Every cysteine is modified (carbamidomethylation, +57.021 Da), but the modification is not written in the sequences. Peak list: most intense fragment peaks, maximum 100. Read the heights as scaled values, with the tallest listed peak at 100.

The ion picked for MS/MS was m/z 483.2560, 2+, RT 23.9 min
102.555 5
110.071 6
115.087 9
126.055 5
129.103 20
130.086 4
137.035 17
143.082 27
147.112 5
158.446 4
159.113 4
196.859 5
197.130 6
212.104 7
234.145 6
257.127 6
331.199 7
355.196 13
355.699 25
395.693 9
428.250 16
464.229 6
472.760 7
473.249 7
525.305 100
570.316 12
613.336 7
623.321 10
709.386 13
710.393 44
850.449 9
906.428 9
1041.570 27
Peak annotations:
147.112 y1 +K
234.145 y2 +S
331.199 y3 +P
428.250 y4 +P
525.305 y5 +P
709.386 y7 +PS
355.196 y7(2+)
143.082 b2 +AA
257.127 b3 +N
129.103 y1-H2O
130.086 y1-NH3
115.087 a2
212.104 NP internal
Rank 1: AANPSPPPSK
Probability correct: 0.99
Could also be: nothing close
Elemental formula: C42H68N12O14; Theoretical neutral mass: 964.4978 Da; Mass error: -0.4 ppm; Intensity explained: 51%; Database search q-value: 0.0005; Source protein: Male-specific transcript 84B, isoform B (Mst84B, Q86BB0); Observed mass: 964.497 Da

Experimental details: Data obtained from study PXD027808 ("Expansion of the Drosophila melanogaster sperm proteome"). Taxon: Drosophila melanogaster. Conditions of this sample: strain: w1118; material: sperm from seminal vesicles; time: 7 days old; medium: cornmeal medium. Peptides were produced with trypsin as the protease. Acquisition instrument: Q Exactive.